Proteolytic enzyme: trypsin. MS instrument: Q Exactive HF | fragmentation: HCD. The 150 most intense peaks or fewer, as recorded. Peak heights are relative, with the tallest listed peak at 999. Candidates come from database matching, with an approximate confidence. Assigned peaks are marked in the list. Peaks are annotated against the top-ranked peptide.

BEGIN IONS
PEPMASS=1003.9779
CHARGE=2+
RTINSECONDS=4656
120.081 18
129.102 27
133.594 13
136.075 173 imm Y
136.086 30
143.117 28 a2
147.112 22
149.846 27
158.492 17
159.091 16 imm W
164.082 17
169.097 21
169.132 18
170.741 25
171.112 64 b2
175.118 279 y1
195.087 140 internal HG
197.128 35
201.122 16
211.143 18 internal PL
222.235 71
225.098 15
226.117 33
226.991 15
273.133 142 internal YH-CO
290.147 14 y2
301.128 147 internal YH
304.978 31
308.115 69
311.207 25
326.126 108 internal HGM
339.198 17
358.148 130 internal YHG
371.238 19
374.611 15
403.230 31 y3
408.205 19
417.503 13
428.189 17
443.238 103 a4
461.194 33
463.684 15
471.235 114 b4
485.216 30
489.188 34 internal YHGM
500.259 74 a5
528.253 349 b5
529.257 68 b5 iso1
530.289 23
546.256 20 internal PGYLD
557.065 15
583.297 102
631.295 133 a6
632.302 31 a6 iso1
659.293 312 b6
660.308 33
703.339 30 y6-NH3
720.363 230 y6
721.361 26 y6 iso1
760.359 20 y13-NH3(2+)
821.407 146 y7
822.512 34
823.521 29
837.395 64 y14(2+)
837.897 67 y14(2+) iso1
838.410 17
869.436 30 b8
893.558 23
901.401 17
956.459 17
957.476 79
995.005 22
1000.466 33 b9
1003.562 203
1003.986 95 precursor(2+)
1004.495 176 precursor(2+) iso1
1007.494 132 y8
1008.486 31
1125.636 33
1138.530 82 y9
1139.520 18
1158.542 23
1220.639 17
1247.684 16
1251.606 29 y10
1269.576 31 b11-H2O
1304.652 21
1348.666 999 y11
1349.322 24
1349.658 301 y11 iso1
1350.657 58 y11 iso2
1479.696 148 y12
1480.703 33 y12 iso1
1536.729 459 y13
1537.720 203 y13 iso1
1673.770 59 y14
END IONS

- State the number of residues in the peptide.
  The peptide is 17 residues long.

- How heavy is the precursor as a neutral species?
  2005.941 Da, the result of (m/z minus 1.00728) times 2.

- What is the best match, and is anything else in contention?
  AVYHGMPLMWTPGYLDR
Estimated confidence: 99%

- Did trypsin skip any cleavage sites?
  Zero.